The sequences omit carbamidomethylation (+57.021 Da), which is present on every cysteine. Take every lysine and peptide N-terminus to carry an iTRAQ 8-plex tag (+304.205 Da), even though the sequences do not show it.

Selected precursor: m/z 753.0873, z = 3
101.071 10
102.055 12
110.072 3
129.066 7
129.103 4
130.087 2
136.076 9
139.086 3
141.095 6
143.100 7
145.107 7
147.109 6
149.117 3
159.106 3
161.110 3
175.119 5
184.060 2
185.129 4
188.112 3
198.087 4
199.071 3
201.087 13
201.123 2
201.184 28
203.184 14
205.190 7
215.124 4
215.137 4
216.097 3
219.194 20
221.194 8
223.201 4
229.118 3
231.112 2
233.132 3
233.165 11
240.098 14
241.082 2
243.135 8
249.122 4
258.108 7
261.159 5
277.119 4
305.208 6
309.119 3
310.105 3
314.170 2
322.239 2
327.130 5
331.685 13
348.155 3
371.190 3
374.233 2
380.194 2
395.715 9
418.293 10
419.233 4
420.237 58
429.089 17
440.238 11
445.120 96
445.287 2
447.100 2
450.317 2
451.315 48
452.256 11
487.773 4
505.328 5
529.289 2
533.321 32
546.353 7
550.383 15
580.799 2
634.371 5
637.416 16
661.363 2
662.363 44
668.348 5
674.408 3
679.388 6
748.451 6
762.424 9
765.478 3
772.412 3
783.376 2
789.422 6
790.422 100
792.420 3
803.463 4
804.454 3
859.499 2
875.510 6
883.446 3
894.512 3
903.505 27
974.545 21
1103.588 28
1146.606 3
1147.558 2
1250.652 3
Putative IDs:
#1 DIEQIAEFLEQSVK, 0.99
Theoretical neutral mass: 2256.2463 Da
Precursor error: -2.8 ppm
Share of listed intensity explained: 56%
Bond coverage: 13 of 13
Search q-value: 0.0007
From protein: DNA ligase 1 (Lig1, Q9JHY8)
Residues whose order the peaks leave open: none
Peak identities: immonium Q (101.071), immonium E (102.055), int IA (185.129), int QS-H2O (198.087), int AE (201.087), int IE-CO (215.137), int QS (216.097), int FL-CO (233.165), int EQ-H2O (240.098), int IE (243.135), int EF-CO (249.122), int EQ (258.108), int FL (261.159), int EF (277.119), tag ion (305.208), int IAE (314.170), int AEF (348.155), int IEQ (371.190), y4-H2O++ (374.233), b1 (420.237), y1 (451.315), a2 (505.328), b2 (533.321), y2 (550.383), a3 (634.371), y3 (637.416), b3 (662.363), y4-NH3 (748.451), a4 (762.424), y4 (765.478), b4-H2O (772.412), b4 (790.422), a5 (875.510), y5 (894.512), b5 (903.505), b6 (974.545), b7 (1103.588), b8 (1250.652)

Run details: This one is from Rattus rattus. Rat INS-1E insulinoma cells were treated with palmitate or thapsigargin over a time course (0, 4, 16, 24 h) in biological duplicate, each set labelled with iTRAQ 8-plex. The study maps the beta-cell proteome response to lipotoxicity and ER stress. Recorded for this sample: material: INS-1E insulinoma cells; strain: INS-1E. Protease used: trypsin. Tandem mass spectra were obtained on LTQ Orbitrap Velos by means of HCD fragmentation.